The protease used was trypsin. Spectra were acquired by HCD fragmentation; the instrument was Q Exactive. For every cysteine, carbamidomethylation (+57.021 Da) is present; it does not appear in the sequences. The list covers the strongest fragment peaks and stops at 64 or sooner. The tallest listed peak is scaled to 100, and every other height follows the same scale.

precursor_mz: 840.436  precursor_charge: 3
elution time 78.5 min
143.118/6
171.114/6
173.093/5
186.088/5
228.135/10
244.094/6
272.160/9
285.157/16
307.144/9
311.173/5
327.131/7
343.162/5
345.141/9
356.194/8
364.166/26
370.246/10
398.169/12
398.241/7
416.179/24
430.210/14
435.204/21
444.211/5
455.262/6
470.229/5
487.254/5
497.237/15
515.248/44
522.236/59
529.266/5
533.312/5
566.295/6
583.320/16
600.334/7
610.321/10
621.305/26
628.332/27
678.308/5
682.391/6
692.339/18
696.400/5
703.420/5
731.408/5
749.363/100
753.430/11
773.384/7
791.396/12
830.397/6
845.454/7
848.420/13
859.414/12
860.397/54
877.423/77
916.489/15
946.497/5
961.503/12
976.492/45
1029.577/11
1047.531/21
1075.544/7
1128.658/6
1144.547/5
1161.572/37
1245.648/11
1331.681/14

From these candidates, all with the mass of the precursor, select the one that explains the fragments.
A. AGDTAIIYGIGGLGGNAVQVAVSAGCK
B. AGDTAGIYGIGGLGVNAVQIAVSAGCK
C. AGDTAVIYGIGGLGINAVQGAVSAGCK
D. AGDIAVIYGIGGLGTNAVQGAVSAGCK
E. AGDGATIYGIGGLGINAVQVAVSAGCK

C, sequence AGDTAVIYGIGGLGINAVQGAVSAGCK. b and y ions matched to peaks: 11 for A, 10 for B, 23 for C, 12 for D and 9 for E.

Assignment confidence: 99%
Ions assigned:
- y(2), 307.144
- y(3), 364.166
- y(4), 435.204
- y(5), 522.236
- y(6), 621.305
- y(7), 692.339
- y(8), 749.363
- y(9), 877.423
- y(10), 976.492
- y(11), 1047.531
- y(12), 1161.572
- y(14), 1331.681
- y(20)²⁺, 946.497
- b(3), 244.094
- b(4), 345.141
- b(5), 416.179
- b(6), 515.248
- b(7), 628.332
- b(8), 791.396
- b(9), 848.420
- b(10), 961.503
- b(12), 1075.544
- b(14), 1245.648
- y(9)-H2O, 859.414
- y(9)-NH3, 860.397
- y(9)-H2O²⁺, 430.210
- y(12)-NH3, 1144.547
- b(4)-H2O, 327.131
- b(5)-H2O, 398.169
- b(6)-H2O, 497.237
- b(7)-H2O, 610.321
- b(8)-H2O, 773.384
- a(6), 487.254
- a(7), 600.334
- internal AV-CO, 143.118
- internal AV, 171.114
- internal TA, 173.093
- internal NA, 186.088
- internal IN, 228.135
- internal TAV, 272.160
- internal GIN, 285.157
- internal GINA, 356.194
- internal LGIN, 398.241